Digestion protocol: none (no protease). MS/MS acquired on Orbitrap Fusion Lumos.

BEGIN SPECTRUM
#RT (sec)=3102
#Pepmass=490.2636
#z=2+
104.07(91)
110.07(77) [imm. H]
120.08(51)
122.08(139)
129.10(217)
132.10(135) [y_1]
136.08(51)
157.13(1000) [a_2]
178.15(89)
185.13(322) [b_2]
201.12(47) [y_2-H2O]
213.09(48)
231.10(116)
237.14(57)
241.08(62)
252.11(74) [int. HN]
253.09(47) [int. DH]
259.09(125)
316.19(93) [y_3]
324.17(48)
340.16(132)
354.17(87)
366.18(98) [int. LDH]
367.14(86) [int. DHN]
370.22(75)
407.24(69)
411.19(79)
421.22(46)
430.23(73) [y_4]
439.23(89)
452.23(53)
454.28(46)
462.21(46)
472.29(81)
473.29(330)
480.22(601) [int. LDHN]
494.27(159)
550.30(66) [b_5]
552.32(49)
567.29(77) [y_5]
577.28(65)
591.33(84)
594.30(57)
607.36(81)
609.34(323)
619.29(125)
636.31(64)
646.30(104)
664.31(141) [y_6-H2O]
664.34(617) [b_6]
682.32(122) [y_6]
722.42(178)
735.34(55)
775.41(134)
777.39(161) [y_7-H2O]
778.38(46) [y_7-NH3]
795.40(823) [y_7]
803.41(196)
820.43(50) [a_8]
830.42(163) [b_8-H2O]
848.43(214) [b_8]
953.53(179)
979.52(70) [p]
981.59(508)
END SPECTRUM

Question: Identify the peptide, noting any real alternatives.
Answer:
- AILDHNPSI 0.99

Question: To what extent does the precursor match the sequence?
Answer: The expected m/z is 490.2640, making the error -0.8 ppm.